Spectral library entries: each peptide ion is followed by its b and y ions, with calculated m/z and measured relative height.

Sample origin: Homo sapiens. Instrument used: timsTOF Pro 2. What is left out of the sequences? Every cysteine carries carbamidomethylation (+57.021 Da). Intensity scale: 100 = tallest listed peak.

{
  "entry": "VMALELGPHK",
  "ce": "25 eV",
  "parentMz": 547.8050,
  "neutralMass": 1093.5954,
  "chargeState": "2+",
  "mzs": [284.172, 302.153, 381.224, 415.237, 438.246, 544.280, 551.330, 657.364, 680.373, 793.457, 864.494, 948.497, 995.534],
  "intensities": [46, 37, 59, 16, 42, 39, 51, 22, 85, 76, 100, 13, 35],
  "assignment": ["y2+", "b3+", "y3+", "b4+", "y4+", "b5+", "y5+", "b6+", "y6+", "y7+", "y8+", "b9+", "y9+"]
}

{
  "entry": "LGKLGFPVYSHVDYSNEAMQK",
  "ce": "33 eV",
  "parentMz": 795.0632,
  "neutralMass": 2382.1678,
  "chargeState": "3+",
  "mzs": [299.208, 412.292, 469.313, 477.249, 600.332, 616.382, 704.812, 707.380, 720.334, 788.912, 807.367, 812.503, 884.404, 953.970, 970.430, 986.449, 1042.991, 1055.009, 1085.457, 1184.525],
  "intensities": [74, 100, 46, 65, 55, 25, 63, 53, 54, 78, 76, 62, 44, 60, 15, 60, 93, 47, 15, 28],
  "assignment": ["b3+", "b4+", "b5+", "y4+", "b11++", "b6+", "y12++", "b13++", "y6+", "b14++", "y7+", "b8+", "y15++", "b17++", "y8+", "y17++", "y18++", "b19++", "y9+", "y10+"]
}

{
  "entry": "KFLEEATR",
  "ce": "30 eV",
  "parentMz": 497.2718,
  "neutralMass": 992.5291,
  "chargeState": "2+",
  "mzs": [347.204, 476.246, 605.289, 718.373, 718.377, 865.441],
  "intensities": [82, 51, 42, 94, 100, 48],
  "assignment": ["y3+", "y4+", "y5+", "y6+", "b6+", "y7+"]
}

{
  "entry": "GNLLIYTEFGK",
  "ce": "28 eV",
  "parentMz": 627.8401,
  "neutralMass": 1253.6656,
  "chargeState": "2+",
  "mzs": [285.156, 351.203, 398.240, 480.245, 511.324, 581.293, 674.387, 744.356, 775.435, 857.440, 904.477, 970.524, 1083.609],
  "intensities": [22, 9, 37, 12, 30, 19, 11, 48, 5, 100, 14, 27, 6],
  "assignment": ["b3+", "y3+", "b4+", "y4+", "b5+", "y5+", "b6+", "y6+", "b7+", "y7+", "b8+", "y8+", "y9+"]
}